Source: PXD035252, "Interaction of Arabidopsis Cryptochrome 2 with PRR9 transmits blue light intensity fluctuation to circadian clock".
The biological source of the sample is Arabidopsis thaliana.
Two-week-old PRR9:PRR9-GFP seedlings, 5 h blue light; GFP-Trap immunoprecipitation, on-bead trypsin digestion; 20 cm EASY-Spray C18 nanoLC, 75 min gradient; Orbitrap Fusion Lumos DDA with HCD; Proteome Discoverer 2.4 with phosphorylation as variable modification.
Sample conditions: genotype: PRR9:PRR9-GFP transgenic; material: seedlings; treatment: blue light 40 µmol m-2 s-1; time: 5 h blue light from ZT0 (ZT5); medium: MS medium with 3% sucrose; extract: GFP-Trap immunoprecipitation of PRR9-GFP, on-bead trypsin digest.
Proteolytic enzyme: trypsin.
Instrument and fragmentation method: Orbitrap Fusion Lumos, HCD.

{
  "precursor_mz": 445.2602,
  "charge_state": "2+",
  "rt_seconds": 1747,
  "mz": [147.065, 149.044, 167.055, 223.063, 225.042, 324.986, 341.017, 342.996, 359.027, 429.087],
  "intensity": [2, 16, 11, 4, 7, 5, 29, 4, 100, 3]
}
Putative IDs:
1. VSEWIKK (uncertain, 60%)
Observed mass: 888.506 Da
Fragment ions: none made